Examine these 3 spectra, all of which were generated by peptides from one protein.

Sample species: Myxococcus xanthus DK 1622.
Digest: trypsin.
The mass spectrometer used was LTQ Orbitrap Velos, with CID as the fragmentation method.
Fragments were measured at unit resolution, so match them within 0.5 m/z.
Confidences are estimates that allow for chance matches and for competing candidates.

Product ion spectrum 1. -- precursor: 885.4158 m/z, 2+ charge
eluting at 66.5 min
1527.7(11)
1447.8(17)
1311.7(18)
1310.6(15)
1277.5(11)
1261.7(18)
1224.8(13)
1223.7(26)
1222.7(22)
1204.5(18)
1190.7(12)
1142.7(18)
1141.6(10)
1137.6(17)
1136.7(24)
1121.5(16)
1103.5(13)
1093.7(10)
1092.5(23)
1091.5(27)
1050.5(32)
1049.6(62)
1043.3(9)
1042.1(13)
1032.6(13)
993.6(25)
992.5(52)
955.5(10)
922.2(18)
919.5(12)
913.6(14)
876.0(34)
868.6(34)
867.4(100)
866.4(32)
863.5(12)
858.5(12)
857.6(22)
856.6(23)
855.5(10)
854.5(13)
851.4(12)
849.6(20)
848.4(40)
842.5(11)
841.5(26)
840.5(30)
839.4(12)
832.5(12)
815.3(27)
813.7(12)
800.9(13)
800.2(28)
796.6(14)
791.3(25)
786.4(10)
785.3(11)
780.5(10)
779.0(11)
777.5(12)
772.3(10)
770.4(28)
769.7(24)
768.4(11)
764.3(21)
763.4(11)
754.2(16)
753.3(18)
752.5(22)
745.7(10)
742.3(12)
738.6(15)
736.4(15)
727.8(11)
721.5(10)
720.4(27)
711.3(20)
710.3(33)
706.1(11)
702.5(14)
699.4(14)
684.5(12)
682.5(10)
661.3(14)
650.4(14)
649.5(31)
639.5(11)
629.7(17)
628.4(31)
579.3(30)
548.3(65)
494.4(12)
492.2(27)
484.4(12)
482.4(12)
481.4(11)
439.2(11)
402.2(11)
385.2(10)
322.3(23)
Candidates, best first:
#1 TYDEGLGDAGAATPLYR	confident, 99%
Peak labels: 548.3 y4, 649.5 y5, 650.4 y5 isotope, 661.3 b6-H2O, 720.4 y6, 721.5 y6 isotope, 736.4 b7, 791.3 y7, 848.4 y8, 849.6 y8 isotope, 851.4 b8, 876.0 precursor-H2O^2, 919.5 y9, 1091.5 y11, 1092.5 y11 isotope, 1103.5 b12-H2O, 1121.5 b12, 1204.5 b13-H2O or y12, 1261.7 y13

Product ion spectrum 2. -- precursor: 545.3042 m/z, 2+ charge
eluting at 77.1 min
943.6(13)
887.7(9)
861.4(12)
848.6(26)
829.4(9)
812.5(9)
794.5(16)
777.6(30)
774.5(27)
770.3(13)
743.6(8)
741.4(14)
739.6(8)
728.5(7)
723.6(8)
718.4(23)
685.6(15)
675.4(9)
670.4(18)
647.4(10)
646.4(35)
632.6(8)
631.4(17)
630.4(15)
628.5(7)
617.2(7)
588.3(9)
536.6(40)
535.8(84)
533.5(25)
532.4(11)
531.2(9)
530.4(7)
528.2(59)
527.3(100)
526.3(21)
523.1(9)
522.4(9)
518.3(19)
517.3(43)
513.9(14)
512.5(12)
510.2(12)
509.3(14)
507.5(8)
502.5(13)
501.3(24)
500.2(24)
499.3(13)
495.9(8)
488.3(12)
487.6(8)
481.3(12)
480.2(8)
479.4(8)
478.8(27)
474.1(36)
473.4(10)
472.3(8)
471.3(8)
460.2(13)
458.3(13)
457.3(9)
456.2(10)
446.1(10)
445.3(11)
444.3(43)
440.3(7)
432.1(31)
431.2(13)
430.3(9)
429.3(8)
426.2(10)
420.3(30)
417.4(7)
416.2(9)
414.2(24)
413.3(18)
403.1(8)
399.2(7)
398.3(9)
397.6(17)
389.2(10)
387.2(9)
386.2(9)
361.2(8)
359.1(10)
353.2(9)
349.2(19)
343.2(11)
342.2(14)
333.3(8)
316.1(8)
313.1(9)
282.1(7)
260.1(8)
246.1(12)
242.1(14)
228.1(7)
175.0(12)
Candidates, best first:
#1 SDLQLLAAMK	confident, 99%
Peak labels: 175.0 a2, 260.1 y2-H2O, 316.1 b3, 349.2 y3, 416.2 a4, 420.3 y4, 426.2 b4-H2O, 444.3 b4, 445.3 b4 isotope, 533.5 y5, 628.5 y6-H2O, 646.4 y6, 647.4 y6 isotope, 670.4 b6, 723.6 b7-H2O, 741.4 b7, 774.5 y7, 794.5 b8-H2O, 812.5 b8, 887.7 y8, 943.6 b9

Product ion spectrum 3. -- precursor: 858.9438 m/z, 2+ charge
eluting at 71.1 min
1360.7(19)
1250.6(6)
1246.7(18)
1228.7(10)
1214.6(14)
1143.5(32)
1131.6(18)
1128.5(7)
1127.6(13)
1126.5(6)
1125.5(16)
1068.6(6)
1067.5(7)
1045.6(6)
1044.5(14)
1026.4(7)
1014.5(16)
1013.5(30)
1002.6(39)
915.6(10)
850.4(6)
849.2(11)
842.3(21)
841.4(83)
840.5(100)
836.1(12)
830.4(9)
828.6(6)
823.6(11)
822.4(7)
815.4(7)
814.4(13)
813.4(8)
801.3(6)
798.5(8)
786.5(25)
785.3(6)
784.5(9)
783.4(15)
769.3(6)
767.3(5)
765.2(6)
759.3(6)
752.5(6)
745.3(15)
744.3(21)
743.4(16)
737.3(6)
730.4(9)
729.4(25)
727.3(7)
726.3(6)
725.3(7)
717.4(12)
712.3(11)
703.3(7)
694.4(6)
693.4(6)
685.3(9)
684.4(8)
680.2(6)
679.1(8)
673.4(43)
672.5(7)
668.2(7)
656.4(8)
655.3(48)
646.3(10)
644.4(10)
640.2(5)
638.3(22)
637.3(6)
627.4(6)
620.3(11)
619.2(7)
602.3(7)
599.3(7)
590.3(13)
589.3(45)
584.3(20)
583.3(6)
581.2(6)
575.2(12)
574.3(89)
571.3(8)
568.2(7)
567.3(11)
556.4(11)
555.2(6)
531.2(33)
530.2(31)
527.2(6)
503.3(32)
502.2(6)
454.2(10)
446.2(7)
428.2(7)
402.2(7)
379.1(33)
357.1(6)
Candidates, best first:
#1 VGSLNDESELVATNLR	confident, 99%
Peak labels: 357.1 b4, 402.2 y3, 454.2 b5-NH3, 503.3 y4, 556.4 y5-H2O, 574.3 y5, 575.2 y5 isotope, 673.4 y6, 786.5 y7, 915.6 y8, 1002.6 y9, 1026.4 b10-H2O, 1044.5 b10, 1045.6 b10 isotope, 1125.5 b11-H2O, 1131.6 y10, 1143.5 b11, 1214.6 b12, 1246.7 y11, 1360.7 y12

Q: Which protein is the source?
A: Tetratricopeptide repeat protein (MXAN_3438, Q1D6T8).